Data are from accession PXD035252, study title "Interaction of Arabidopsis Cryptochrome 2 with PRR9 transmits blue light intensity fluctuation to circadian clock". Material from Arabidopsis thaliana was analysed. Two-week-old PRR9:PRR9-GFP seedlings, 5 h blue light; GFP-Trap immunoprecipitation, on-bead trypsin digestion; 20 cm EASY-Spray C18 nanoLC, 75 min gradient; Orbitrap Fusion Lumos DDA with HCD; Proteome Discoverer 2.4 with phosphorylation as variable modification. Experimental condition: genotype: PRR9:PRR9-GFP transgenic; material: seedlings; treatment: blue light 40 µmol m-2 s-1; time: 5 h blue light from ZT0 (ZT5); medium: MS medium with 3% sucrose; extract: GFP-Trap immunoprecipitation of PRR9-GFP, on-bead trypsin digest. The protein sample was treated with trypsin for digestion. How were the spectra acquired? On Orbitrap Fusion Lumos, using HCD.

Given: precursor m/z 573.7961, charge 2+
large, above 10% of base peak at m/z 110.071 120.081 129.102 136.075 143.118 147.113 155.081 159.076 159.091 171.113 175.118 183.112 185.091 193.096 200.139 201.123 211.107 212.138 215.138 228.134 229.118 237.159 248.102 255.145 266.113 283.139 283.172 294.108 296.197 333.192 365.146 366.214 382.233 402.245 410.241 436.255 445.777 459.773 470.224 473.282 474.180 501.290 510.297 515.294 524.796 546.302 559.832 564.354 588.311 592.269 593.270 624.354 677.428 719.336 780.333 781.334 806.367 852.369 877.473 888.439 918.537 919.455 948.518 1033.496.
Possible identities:
1) LNISGEEAWK (90%)
PTMs: none | Calculated mass: 1145.5717 Da | Precursor mass error: +5.2 ppm | Intensity explained: 24% | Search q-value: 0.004 | Stretches of unproven order: G5-A8
Fragment ions: 228.13 b2; 806.37 y7; 919.46 y8; 129.10 y1-H2O; 200.14 a2; 719.34 y6; 333.19 y2; 1033.50 y9; 211.11 b2-NH3; 147.11 y1; 410.24 b4-H2O; 159.09 immonium W